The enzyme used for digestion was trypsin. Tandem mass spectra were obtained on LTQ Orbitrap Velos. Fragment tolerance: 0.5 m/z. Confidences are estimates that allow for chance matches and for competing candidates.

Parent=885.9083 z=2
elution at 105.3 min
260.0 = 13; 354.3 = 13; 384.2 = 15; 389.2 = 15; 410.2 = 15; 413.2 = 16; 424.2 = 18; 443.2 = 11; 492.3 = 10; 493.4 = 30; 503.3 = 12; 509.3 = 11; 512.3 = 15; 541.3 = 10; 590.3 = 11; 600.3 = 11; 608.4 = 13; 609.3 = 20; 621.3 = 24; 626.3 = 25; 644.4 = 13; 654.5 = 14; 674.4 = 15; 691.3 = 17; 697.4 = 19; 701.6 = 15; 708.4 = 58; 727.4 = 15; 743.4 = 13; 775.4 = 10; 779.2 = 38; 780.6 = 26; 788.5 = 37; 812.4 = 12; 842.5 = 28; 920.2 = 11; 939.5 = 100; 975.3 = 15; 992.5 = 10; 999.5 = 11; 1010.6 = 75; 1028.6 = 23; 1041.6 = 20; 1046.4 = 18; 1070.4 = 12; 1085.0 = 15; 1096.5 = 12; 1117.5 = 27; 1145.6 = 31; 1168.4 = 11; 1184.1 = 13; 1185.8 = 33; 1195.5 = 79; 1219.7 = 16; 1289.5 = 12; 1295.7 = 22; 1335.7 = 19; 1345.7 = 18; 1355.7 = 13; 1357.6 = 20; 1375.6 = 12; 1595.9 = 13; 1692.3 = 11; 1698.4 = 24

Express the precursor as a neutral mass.
The expression (m/z − 1.00728) × 2 evaluates to 1769.802 Da.

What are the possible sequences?
AGNSFVNAAC[Carbamidomethyl]ASQNGFR, confident

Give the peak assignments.
493.4: y4; 621.3: y5; 708.4: y6; 779.2: y7; 939.5: y8; 1010.6: y9; 541.3: y10++; 1195.5: y11; 992.5: b10; 691.3: y6-NH3; 743.4: b8-H2O; 975.3: b10-NH3; 1046.4: b11-NH3; 1375.6: b14-NH3

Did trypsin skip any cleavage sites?
The peptide contains none.

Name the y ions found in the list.
y4, y5, y6, y7, y8, y9, y10 and y11.

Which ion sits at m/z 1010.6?
m/z 1010.6 is due to y9, that is, the last 9 residues (ACASQNGFR), charge 1+.

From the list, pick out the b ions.
b10.